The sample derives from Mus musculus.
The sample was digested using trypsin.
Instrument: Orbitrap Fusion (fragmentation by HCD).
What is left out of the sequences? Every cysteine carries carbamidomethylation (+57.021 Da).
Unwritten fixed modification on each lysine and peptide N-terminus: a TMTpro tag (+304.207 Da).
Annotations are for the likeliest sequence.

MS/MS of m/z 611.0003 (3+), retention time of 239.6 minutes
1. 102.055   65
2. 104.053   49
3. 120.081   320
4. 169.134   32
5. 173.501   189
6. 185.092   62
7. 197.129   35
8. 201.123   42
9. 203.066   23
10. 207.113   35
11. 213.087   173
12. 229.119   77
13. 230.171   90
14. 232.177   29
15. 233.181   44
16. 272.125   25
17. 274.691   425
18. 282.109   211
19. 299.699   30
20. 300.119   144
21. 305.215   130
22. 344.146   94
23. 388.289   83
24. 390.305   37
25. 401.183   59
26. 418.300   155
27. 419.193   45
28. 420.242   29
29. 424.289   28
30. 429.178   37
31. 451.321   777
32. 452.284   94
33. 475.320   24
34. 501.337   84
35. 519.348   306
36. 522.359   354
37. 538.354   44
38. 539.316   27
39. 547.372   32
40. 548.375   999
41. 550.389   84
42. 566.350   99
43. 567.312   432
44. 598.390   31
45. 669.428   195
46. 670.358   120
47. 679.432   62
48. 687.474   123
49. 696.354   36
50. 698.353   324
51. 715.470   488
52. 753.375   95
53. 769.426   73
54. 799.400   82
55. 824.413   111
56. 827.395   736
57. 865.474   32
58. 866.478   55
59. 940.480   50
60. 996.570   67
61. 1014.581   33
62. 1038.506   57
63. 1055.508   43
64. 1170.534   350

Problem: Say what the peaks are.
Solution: 548.375 is y2; 451.321 is y1; 827.395 is b4; 567.312 is b2; 274.691 is y2 2+; 1170.534 is b7; 698.353 is b3; 120.081 is Imm-F; 305.215 is cleaved tag; 670.358 is a3; 344.146 is LDD internal; 452.284 is b1; 799.400 is a4; 229.119 is LD internal; 102.055 is Imm-E; 940.480 is b5; 104.053 is Imm-M; 1055.508 is b6; 201.123 is LD-CO internal; 424.289 is a1; 539.316 is a2

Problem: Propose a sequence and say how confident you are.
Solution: FDMELDDLPK [99%]